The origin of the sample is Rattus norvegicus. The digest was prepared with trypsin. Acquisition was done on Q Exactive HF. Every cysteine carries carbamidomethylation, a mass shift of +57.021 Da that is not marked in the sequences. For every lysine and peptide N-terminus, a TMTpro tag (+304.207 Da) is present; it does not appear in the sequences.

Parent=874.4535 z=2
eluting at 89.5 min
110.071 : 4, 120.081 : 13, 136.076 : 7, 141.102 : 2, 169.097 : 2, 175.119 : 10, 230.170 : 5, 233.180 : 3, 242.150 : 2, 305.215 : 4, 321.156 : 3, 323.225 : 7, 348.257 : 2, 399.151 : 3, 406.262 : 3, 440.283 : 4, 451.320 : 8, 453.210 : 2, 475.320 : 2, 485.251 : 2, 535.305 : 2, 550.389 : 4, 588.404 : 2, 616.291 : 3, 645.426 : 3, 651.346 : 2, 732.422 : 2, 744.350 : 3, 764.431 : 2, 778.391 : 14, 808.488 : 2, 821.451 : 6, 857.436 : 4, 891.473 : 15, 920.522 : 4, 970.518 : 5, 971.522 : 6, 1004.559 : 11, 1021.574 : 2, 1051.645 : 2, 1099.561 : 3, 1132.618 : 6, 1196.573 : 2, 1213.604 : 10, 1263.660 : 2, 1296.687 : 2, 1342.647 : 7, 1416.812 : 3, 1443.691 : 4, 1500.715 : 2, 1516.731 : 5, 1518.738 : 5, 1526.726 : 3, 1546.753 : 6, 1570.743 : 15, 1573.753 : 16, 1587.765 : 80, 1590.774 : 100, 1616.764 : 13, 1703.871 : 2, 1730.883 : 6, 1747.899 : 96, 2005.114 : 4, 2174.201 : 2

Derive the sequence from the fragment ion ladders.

Precursor: m/z 874.4535; charge: 2+; neutral mass: 1746.892 Da.

y series, C-terminal residue first, counted from water plus a proton (19.018):
y1 175.119: +156.101 = R
y3 485.251: +310.132 = possibly F + Y (order not shown)
y4 616.291: +131.040 = M
y5 744.350: +128.059 = Q
y6 857.436: +113.086 = L/I
y7 970.518: +113.082 = L/I
y8 1099.561: +129.043 = E
y9 1213.604: +114.043 = N
y10 1342.647: +129.043 = E
Gap between the last y ion and the whole peptide (MH+): 405.25 = T with the terminal +304.21

The b series goes from the N-terminus, and its starting value is a proton (1.007):
b1 406.262: +405.255 = T with the terminal +304.21
b2 535.305: +129.043 = E
b4 778.391: +243.086 = possibly D + Q, or E + N, or G + W (order not shown)
b5 891.473: +113.082 = L/I
b6 1004.559: +113.086 = L/I
b7 1132.618: +128.059 = Q
b8 1263.660: +131.042 = M
Taking water and the last b ion from MH+ leaves 466.23 = a gap that this step does not resolve

Together the steps give TENELLQM[gap 310.132]R, with each open stretch written as its mass. Any L could be I.

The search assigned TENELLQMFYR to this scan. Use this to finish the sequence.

310.132 Da is FY, whose residues add up to 310.132.
Calculated mass 1746.894 Da; observed 1746.892 Da.

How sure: 99%
Peak assignments: 175.119 = y_1; 485.251 = y_3; 616.291 = y_4; 744.350 = y_5; 857.436 = y_6; 970.518 = y_7; 1099.561 = y_8; 1213.604 = y_9; 1342.647 = y_10; 406.262 = b_1; 535.305 = b_2; 778.391 = b_4; 891.473 = b_5; 1004.559 = b_6; 1132.618 = b_7; 1263.660 = b_8; 321.156 = y_2-NH3; 1196.573 = y_9-NH3; 1747.899 = prec; 120.081 = immonium F; 136.076 = immonium Y; 305.215 = whole tag